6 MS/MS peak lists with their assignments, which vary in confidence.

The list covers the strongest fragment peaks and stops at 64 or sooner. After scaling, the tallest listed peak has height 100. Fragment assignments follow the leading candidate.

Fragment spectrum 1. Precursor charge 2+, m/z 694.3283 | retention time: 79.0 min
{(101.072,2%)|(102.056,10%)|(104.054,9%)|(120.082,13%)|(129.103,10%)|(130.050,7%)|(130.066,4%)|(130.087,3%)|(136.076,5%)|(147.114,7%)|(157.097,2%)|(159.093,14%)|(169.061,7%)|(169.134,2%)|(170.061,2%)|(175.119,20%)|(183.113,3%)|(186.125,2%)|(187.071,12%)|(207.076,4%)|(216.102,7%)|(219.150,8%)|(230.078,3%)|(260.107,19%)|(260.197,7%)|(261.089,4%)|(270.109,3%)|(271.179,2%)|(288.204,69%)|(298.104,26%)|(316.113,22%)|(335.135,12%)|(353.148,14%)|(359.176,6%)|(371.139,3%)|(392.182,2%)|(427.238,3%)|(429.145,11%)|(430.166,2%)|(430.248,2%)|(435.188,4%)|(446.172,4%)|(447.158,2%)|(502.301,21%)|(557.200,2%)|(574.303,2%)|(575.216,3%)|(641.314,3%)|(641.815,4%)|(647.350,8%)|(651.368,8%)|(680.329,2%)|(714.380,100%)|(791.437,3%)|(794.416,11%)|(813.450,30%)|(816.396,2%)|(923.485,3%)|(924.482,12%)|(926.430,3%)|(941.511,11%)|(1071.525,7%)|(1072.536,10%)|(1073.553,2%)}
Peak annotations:
* 175.119 = y1+
* 288.204 = y2+
* 502.301 = y4+
* 714.380 = y6+
* 813.450 = y7+
* 941.511 = y8+
* 1072.536 = y9+
* 187.071 = b2+
* 316.113 = b3+
* 447.158 = b4+
* 575.216 = b5+
* 271.179 = y2-NH3+
* 923.485 = y8-H2O+
* 924.482 = y8-NH3+
* 169.061 = b2-H2O+
* 298.104 = b3-H2O+
* 429.145 = b4-H2O+
* 557.200 = b5-H2O+
* 102.056 = a1+
* 260.107 = int MQ
* 261.089 = int EM
* 359.176 = int MQV
* 446.172 = int GEMQ
* 101.072 = imm(Q)
* 104.054 = imm(M)
Sequences that fit:
1) EGEMQVPDVDIR (confidence 99%)
Modifications: none
Bond coverage: 8 of 11
From protein: Neuroblast differentiation-associated protein AHNAK (AHNAK, Q09666)

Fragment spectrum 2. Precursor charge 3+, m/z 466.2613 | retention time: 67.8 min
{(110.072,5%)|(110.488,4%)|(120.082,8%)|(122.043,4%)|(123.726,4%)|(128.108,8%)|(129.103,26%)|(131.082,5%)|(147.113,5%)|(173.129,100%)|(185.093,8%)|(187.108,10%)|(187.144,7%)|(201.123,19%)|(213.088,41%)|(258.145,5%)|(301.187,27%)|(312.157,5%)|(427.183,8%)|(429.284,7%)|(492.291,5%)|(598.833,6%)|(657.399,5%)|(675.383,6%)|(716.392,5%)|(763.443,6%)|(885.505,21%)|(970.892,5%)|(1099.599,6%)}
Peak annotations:
* 147.113 = y1+
* 301.187 = y3+
* 429.284 = y4+
* 657.399 = y6+
* 885.505 = y8+
* 1099.599 = y10+
* 598.833 = y11++
* 201.123 = b2+
* 129.103 = y1-H2O+
* 173.129 = a2+
* 185.093 = int PD-CO
* 213.088 = int PD
* 312.157 = int PDV
* 427.183 = int PDVD
Sequences that fit:
1) SIPDVDLDLKGPK (confidence 50%)
2) SLPDVDLDLKGPK (confidence 50%)
Mass alone cannot separate the I and L versions.

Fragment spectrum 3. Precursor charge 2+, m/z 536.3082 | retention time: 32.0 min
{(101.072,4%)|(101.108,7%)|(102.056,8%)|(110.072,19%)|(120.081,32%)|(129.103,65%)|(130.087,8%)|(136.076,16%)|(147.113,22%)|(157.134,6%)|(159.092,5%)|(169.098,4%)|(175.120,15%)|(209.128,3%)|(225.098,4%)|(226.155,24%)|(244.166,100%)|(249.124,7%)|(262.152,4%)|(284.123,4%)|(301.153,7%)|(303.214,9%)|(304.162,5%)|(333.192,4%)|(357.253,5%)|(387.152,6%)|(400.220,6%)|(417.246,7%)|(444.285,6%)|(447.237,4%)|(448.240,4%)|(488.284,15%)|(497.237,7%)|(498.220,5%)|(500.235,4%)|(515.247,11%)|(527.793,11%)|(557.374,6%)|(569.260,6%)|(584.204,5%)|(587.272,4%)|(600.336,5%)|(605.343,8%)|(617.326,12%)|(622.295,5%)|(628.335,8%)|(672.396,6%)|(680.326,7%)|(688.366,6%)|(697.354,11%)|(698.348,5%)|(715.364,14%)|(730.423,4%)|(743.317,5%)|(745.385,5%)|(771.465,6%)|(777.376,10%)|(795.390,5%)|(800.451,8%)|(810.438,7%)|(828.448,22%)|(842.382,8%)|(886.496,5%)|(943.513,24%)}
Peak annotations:
* 147.113 = y1+
* 244.166 = y2+
* 357.253 = y3+
* 444.285 = y4+
* 557.374 = y5+
* 672.396 = y6+
* 771.465 = y7+
* 886.496 = y8+
* 943.513 = y9+
* 301.153 = b3+
* 400.220 = b4+
* 515.247 = b5+
* 628.335 = b6+
* 715.364 = b7+
* 828.448 = b8+
* 129.103 = y1-H2O+
* 130.087 = y1-NH3+
* 226.155 = y2-H2O+
* 169.098 = b2-NH3+
* 284.123 = b3-NH3+
* 497.237 = b5-H2O+
* 498.220 = b5-NH3+
* 249.124 = b5-H2O++
* 697.354 = b7-H2O+
* 698.348 = b7-NH3+
* 810.438 = b8-H2O+
* 101.108 = a1+
* 600.336 = a6+
* 800.451 = a8+
* 527.793 = prec-NH3++
* 387.152 = int GDVD
Sequences that fit:
1) KGDVDISLPK (confidence 99%)
Modifications: none
Bond coverage: 9 of 9
From protein: Neuroblast differentiation-associated protein AHNAK (AHNAK, Q09666)

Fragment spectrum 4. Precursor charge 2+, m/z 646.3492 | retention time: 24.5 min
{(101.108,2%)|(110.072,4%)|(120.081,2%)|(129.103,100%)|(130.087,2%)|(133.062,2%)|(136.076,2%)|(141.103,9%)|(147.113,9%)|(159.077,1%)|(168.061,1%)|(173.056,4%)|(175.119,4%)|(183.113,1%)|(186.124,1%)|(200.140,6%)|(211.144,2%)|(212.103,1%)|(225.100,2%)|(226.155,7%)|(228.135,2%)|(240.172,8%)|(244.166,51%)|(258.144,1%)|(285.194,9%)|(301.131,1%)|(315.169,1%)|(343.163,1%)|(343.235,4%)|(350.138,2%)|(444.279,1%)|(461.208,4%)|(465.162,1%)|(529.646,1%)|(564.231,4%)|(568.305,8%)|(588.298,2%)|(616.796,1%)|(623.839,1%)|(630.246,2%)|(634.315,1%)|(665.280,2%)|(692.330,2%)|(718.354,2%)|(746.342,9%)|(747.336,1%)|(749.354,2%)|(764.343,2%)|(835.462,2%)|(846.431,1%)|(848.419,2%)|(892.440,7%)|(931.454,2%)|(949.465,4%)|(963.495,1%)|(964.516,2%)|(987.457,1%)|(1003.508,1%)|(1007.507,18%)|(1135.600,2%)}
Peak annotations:
* 147.113 = y1+
* 244.166 = y2+
* 343.235 = y3+
* 444.279 = y4+
* 1007.507 = y9+
* 1135.600 = y10+
* 568.305 = y10++
* 285.194 = b2+
* 634.315 = b5+
* 749.354 = b6+
* 848.419 = b7+
* 949.465 = b8+
* 130.087 = y1-NH3+
* 226.155 = y2-H2O+
* 931.454 = b8-H2O+
* 129.103 = a1+
* 186.124 = int KG
* 315.169 = int KGE
* 350.138 = int GEY
* 465.162 = int GEYD
* 101.108 = imm(K)
* 136.076 = imm(Y)
Sequences that fit:
1) (+57.02)-VKGEYDVTVPK (confidence 90%)
Modifications: carbamidomethylation on the N-terminus
Bond coverage: 8 of 10
From protein: Neuroblast differentiation-associated protein AHNAK (AHNAK, Q09666)

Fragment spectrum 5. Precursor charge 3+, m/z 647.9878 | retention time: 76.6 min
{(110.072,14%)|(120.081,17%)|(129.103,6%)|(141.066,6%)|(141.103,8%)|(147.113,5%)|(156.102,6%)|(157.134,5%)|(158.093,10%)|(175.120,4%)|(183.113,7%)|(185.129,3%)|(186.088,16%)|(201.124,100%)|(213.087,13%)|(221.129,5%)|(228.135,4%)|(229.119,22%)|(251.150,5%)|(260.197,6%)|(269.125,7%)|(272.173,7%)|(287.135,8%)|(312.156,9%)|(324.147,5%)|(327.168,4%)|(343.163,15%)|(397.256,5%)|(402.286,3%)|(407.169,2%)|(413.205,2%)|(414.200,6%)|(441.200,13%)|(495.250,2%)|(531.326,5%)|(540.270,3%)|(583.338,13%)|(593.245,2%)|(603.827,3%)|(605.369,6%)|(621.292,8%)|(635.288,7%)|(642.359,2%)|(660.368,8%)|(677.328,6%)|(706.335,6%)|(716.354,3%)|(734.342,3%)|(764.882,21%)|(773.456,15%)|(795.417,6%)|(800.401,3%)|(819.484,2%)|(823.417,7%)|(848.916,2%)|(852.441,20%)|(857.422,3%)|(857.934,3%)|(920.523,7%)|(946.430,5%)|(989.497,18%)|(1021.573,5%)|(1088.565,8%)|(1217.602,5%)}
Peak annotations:
* 147.113 = y1+
* 260.197 = y2+
* 397.256 = y3+
* 583.338 = y4+
* 795.417 = y6+
* 852.441 = y7+
* 989.497 = y8+
* 495.250 = y8++
* 1088.565 = y9+
* 1217.602 = y10+
* 716.354 = y12++
* 764.882 = y13++
* 800.401 = y14++
* 857.422 = y15++
* 229.119 = b2+
* 343.163 = b3+
* 414.200 = b4+
* 129.103 = y1-H2O+
* 848.916 = y15-NH3++
* 201.124 = a2+
* 158.093 = int NA-CO
* 186.088 = int NA
* 213.087 = int PD
* 228.135 = int IN
* 251.150 = int HL
* 312.156 = int PDV
* 324.147 = int WH
* 407.169 = int HGPD
* 441.200 = int PDVE
* 540.270 = int PDVEV
* 677.328 = int PDVEVH
* 110.072 = imm(H)
Sequences that fit:
1) DINAPDVEVHGPDWHLK (confidence 99%)
Modifications: none
Bond coverage: 13 of 16
From protein: Neuroblast differentiation-associated protein AHNAK (AHNAK, Q09666)

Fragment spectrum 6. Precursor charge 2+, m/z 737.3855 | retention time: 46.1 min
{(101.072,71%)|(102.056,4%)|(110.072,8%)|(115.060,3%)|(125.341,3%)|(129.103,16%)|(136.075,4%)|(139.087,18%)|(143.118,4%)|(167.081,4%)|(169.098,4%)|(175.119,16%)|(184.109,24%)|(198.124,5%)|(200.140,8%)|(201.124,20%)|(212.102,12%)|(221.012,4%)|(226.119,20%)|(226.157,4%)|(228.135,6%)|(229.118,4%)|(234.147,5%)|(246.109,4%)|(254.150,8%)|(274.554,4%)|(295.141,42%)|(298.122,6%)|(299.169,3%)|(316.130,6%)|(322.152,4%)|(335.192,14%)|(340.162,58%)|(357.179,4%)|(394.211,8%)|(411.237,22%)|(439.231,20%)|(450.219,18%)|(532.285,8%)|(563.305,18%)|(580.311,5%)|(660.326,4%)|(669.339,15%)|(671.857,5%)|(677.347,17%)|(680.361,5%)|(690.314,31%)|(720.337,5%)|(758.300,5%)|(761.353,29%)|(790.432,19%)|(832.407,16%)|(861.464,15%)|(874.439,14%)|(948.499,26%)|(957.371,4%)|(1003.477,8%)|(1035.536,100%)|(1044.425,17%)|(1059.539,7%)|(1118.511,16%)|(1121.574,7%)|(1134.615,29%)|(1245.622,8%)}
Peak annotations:
* 234.147 = y2+
* 335.192 = y3+
* 450.219 = y4+
* 563.305 = y5+
* 677.347 = y6+
* 790.432 = y7+
* 861.464 = y8+
* 948.499 = y9+
* 1035.536 = y10+
* 1134.615 = y11+
* 680.361 = y13++
* 212.102 = b2+
* 340.162 = b3+
* 439.231 = b4+
* 129.103 = y1-H2O+
* 660.326 = y6-NH3+
* 1245.622 = y12-NH3+
* 671.857 = y13-NH3++
* 322.152 = b3-H2O+
* 1121.574 = b11-H2O+
* 184.109 = a2+
* 411.237 = a4+
* 198.124 = int PQ-CO
* 200.140 = int QV-CO
* 201.124 = int LD-CO
* 226.119 = int PQ
* 228.135 = int QV
* 229.118 = int LD
* 246.109 = int SSA
* 101.072 = imm(Q)
Sequences that fit:
1) (+57.02)-GPQVSSALNLDTSK (confidence 85%)
Modifications: carbamidomethylation on the N-terminus
Bond coverage: 12 of 13
From protein: Neuroblast differentiation-associated protein AHNAK (AHNAK, Q09666)

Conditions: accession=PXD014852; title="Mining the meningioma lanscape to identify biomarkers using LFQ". Taxonomy: Homo sapiens. Experimental condition: material: brain tumor tissue; clinical group: meningioma. Digestion of the proteins employed trypsin. Acquisition: HCD on Q Exactive.